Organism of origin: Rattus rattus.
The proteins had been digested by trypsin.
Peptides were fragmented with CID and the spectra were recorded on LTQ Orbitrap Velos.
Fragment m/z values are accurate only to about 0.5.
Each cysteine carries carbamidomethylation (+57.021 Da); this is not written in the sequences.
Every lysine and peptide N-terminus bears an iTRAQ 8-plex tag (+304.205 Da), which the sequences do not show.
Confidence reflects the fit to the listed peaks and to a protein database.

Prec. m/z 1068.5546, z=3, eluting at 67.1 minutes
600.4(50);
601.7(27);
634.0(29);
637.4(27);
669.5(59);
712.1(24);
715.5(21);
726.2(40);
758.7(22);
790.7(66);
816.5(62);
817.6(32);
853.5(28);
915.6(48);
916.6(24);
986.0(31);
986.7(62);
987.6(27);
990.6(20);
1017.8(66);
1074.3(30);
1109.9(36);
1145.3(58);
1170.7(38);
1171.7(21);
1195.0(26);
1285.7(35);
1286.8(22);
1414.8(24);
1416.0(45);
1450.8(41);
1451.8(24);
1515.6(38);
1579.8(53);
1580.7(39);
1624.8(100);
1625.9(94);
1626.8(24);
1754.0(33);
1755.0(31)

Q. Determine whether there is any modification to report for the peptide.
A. Yes, this peptide has oxidation on M8.

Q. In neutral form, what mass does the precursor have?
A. Taking the proton mass 1.00728 off the m/z and then multiplying by 3 gives 3202.642 Da.

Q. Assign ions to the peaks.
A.
- 600.4: y5
- 634.0: b8^2
- 669.5: b9^2
- 715.5: y6
- 726.2: b10^2
- 790.7: b11^2
- 816.5: y7
- 817.6: y7 iso1
- 853.5: b5
- 915.6: y8
- 916.6: y8 iso1
- 986.7: y9
- 987.6: y9 iso1
- 990.6: b6
- 1017.8: b15^2
- 1074.3: b16^2
- 1109.9: b17^2
- 1145.3: b18^2
- 1170.7: y11
- 1171.7: y11 iso1
- 1195.0: b19^2
- 1285.7: y12
- 1286.8: y12 iso1
- 1414.8: y13
- 1416.0: b23^2
- 1450.8: b10
- 1451.8: b10 iso1
- 1515.6: b25^2
- 1579.8: b11
- 1580.7: b11 iso1
- 1624.8: y15
- 1625.9: y15 iso1
- 1754.0: y16
- 1755.0: y16 iso1

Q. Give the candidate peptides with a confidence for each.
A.
- QGSLYHEM[Oxidation]AIEPLEDIAAVTDILAQR (confidence 99%)